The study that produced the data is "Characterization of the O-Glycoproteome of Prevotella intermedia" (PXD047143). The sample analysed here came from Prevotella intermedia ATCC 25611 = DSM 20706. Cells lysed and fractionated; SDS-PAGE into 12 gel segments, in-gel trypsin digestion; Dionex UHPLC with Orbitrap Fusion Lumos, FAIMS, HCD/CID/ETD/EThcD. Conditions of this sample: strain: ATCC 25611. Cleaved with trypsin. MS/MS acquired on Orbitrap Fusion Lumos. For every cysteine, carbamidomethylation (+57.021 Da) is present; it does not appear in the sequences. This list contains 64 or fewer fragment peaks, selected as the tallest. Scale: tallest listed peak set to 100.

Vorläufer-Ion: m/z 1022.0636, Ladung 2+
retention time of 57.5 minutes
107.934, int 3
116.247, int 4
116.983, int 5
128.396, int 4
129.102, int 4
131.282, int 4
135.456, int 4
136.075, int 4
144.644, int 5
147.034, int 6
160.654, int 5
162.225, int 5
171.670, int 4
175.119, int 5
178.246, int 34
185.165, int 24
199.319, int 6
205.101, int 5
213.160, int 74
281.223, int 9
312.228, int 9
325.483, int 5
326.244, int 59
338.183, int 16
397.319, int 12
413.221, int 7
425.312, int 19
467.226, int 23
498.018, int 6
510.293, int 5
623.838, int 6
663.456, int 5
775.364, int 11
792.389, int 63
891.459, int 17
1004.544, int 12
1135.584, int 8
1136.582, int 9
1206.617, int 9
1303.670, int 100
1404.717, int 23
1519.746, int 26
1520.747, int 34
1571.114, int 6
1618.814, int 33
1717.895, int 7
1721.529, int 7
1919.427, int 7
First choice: VLLVVDTPAMLVPLDEYR
Assignment confidence: 0.99
Not ruled out: none close
Molecular formula: C94H155N21O27S
Error: +0.2 ppm
Share of listed intensity explained: 80%
Backbone bonds with an ion: 14 of 17
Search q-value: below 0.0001
Measured neutral mass: 2042.113 Da
Ion assignments: y11 at 1303.670, b2 at 213.160, y6 at 792.389, b3 at 326.244, y13 13C at 1520.747, y14 at 1618.814, y13 at 1519.746, a2 at 185.165, y3 at 467.226, y12 at 1404.717, b4 at 425.312, y7 at 891.459, y2 at 338.183, a4 at 397.319, y8 at 1004.544, y6-NH3 at 775.364, y10 at 1206.617, y9 13C at 1136.582, internal LVV at 312.228, y9 at 1135.584, y15 at 1717.895, internal PAML at 413.221, y1 at 175.119, immonium Y at 136.075